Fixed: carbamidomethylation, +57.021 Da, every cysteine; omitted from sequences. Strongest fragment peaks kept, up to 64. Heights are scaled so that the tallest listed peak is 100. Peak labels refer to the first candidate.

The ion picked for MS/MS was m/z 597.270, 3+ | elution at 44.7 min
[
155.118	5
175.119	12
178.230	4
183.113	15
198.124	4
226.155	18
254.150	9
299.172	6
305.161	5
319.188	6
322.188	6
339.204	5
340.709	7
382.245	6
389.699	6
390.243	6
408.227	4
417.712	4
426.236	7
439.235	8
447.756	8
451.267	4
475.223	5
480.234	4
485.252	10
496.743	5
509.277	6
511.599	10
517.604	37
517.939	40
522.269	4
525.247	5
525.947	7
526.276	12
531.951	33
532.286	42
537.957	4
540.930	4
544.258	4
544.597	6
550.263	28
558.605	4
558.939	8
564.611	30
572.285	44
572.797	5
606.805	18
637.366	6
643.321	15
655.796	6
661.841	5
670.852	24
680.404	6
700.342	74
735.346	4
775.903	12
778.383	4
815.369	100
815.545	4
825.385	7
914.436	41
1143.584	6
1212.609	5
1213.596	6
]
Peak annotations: 175.119 [y1 +R], 322.188 [y2 +F], 485.252 [y3 +Y], 572.285 [y4 +S], 643.321 [y5 +A], 700.342 [y6 +G], 815.369 [y7 +D], 914.436 [y8 +V], 1143.584 [y10 +TK], 655.796 [y11^2+ +S(ph)], 480.234 [y12^3+ +K], 305.161 [y2-NH3], 1212.609 [y11-H3PO4], 606.805 [y11-H3PO4^2+], 670.852 [y12-H3PO4^2+], 254.150 [b3-H3PO4], 382.245 [b4-H3PO4], 778.383 [b7-H3PO4], 389.699 [b7-H3PO4^2+], 439.235 [b8-H3PO4^2+], 496.743 [b9-H3PO4^2+], 564.611 [p-H3PO4^3+], 525.247 [int. KS(ph)TK]
Suggested sequence: AS(ph)IKS(ph)TKVDGASYFR, probability 0.90 or AS(ph)IKST(ph)KVDGASYFR, probability 0.10
The doubt is over which residue is modified.
Theoretical neutral mass: 1788.7849 Da
Source protein: Voltage-dependent R-type calcium channel subunit alpha-1E (Cacna1e, Q61290)
Residues the ladder does not order: A1-I3, T6-K7

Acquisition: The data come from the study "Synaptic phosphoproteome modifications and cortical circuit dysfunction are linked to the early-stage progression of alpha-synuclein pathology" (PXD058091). The sample material stems from Mus musculus. Conditions of this sample: strain: C57; material: sensorimotor cortex homogenate; treatment: alpha-synuclein preformed fibrils; time: 3 months post-injection; extract: phosphopeptide enrichment (PolyMAC). The digesting enzyme was trypsin. Spectra from Orbitrap Fusion Lumos, fragmentation method HCD.